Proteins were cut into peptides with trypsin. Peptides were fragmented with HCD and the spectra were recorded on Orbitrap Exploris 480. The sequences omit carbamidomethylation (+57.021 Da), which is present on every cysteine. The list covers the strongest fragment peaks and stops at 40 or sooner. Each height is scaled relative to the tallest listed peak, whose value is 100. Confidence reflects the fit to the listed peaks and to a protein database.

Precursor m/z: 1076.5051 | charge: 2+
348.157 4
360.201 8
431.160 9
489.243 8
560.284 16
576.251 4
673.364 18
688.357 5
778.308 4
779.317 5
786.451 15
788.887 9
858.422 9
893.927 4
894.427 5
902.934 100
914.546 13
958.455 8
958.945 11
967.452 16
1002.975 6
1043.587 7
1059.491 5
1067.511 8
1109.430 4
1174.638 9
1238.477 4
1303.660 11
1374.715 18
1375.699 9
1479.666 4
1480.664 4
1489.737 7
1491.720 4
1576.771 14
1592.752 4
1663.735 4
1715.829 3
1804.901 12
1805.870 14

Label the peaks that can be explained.
y3 = 360.20, y4 = 489.24, y5 = 560.28, y6 = 673.36, y7 = 786.45, y8 = 914.55, y9 = 1043.59, y10 = 1174.64, y11 = 1303.66, y12 = 1374.72, y13 = 1489.74, y14 = 1576.77, y14^2+ = 788.89, y16^2+ = 902.93, y17^2+ = 967.45, y18^2+ = 1002.98, b3 = 348.16, b5 = 576.25, b7 = 778.31, b10 = 1109.43, b11 = 1238.48, b13 = 1479.67, b14 = 1592.75, y16-H2O^2+ = 893.93, y16-NH3^2+ = 894.43, y17-H2O^2+ = 958.46, y17-NH3^2+ = 958.95, precursor-H2O^2+ = 1067.51, internal PMSD = 431.16, b13 isotope = 1480.66

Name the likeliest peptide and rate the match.
FAEPMSDAEMEKLLAEQGR, probability 99%

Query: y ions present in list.
y3, y4, y5, y6, y7, y8, y9, y10, y11, y12, y13, y14, y16, y17 and y18.

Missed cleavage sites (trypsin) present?
Cleavage was missed after K12, for a total of 1.

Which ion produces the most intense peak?
The ion y16^2+ gives the peak at m/z 902.934; it corresponds to the last 16 residues (PMSDAEMEKLLAEQGR), charge 2+.

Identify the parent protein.
Energy-dependent translational throttle protein EttA (mac1, Q1DEU5), residues 111 to 129.